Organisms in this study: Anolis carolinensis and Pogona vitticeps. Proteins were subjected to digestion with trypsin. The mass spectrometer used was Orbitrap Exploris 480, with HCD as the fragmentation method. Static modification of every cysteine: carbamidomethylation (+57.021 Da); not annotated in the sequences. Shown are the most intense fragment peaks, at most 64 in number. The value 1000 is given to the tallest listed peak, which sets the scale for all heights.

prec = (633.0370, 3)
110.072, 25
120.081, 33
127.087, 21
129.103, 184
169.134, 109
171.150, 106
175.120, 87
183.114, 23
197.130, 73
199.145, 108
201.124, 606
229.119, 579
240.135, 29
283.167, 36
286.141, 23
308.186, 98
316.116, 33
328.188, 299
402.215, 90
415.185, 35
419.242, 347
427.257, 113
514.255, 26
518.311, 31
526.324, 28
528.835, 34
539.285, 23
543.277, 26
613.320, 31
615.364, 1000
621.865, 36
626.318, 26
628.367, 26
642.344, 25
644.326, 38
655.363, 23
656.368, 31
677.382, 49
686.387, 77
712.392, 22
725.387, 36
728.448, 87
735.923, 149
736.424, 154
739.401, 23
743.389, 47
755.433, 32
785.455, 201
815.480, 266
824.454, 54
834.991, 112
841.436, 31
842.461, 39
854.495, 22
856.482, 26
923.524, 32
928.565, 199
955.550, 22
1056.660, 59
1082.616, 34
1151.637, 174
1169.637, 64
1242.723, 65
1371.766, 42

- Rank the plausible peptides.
  DLVVVEGEKLSIPVPFR (prob. 99%)

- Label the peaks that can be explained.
  immonium F 120.081 | int(PV-CO) 169.134 | int(VV-CO) 171.150 | y1 175.120 | int(PV) 197.130 | int(VV) 199.145 | a2 201.124 | b2 229.119 | int(VEG) 286.141 | y5++ 308.186 | int(EGE) 316.116 | b3 328.188 | y3-NH3 402.215 | int(VEGE) 415.185 | y3 419.242 | b4 427.257 | y4 518.311 | b5 526.324 | y9++ 528.835 | y5 615.364 | y11++ 621.865 | b6 655.363 | y12-H2O++ 677.382 | y12++ 686.387 | b7 712.392 | y6 728.448 | y13++ 735.923 | y13++ isotope 736.424 | y14++ 785.455 | y7 815.480 | y15++ 834.991 | b8 841.436 | y8 928.565 | y9 1056.660 | b10 1082.616 | b11-H2O 1151.637 | b11 1169.637 | y11 1242.723 | y12 1371.766

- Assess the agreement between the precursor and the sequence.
  Error +9.0 ppm vs. calculated m/z 633.0313.